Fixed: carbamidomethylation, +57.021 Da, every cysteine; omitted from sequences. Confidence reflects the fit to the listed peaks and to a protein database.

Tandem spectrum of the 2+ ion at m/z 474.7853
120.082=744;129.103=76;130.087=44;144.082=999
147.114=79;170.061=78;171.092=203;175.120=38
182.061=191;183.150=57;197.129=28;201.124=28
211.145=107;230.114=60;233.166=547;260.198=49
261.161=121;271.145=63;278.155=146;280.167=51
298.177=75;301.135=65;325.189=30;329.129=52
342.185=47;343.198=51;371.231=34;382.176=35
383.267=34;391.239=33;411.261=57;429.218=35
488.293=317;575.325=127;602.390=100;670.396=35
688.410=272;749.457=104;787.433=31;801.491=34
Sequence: FILSPLMK
Chance of being right: 99%
Modified residues: none | Theoretical neutral mass: 947.5514 Da | Error: +4.9 ppm | Explained intensity: 57% | Protein: DNA-directed RNA polymerase subunit alpha (rpoA, P56762) | Protein positions: 32-39 | Precursor neutral mass: 947.556 Da
Matched peaks:
y1	147.114
y2	278.155
y3	391.239
y4	488.293
y5	575.325
y6	688.410
y7	801.491
b2	261.161
y1-H2O	129.103
y1-NH3	130.087
y6-H2O	670.396
a2	233.166
internal-PL-CO	183.150
internal-LS	201.124
internal-PL	211.145
internal-LSP-H2O	280.167
internal-LSP	298.177
internal-PLM	342.185
internal-ILSP	411.261
internal-SPLM	429.218
imm(F)	120.082

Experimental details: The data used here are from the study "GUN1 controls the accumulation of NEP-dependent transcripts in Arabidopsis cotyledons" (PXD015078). Organism of origin: Arabidopsis thaliana. The protease here was trypsin. MS instrument: Q Exactive.